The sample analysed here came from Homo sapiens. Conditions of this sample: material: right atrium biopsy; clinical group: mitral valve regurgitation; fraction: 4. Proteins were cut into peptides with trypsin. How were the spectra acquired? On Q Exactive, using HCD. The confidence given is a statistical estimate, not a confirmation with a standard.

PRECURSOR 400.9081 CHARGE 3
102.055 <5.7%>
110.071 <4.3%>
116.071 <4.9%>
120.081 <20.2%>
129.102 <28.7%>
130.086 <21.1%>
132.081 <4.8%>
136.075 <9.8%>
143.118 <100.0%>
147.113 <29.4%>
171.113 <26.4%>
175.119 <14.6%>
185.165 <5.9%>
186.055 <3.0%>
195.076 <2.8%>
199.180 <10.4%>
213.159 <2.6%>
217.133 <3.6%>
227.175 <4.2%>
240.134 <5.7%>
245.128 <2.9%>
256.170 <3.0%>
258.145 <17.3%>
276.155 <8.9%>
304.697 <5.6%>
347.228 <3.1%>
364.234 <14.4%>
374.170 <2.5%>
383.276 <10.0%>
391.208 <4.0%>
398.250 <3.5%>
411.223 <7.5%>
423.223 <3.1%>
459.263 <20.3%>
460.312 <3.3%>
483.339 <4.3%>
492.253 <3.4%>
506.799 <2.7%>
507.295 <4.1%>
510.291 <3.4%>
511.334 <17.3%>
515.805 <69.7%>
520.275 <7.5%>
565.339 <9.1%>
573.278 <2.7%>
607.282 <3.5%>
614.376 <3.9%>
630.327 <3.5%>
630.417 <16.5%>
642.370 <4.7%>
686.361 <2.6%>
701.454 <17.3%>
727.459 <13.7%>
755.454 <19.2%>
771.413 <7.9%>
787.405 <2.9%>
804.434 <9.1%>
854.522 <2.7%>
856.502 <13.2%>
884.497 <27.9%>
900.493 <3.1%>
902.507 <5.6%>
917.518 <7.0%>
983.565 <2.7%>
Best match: AVLLRQPFEK (prob. 0.99)
Molecular formula: C56H93N15O14
Precursor mass error: -0.1 ppm
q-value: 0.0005
Protein: Alpha-1-syntrophin (SNTA1, Q13424)
Species: Homo sapiens
Precursor neutral mass: 1199.702 Da
Order not fixed by the main ion series: R5-Q6
Interpreted peaks: 147.11 y1, 276.16 y2, 423.22 y3, 520.28 y4, 804.43 y6, 917.52 y7, 459.26 y7^2+, 515.81 y8^2+, 565.34 y9^2+, 171.11 b2, 129.10 y1-18, 130.09 y1-17, 258.15 y2-18, 630.33 y5-18, 787.41 y6-17, 900.49 y7-17, 506.80 y8-18^2+, 507.30 y8-17^2+, 143.12 a2, 185.17 internal VL-28, 199.18 internal LL-28, 213.16 internal VL, 217.13 internal PF-28, 227.18 internal LL, 245.13 internal PF, 374.17 internal PFE, 383.28 internal LLR, 398.25 internal LRQ, 511.33 internal LLRQ, 102.06 E immonium, 120.08 F immonium
Probably co-isolated: VAGILTVK, 2+, precursor 400.77. Ions: 347.23 y3, 460.31 y4, 630.42 y6, 701.45 y7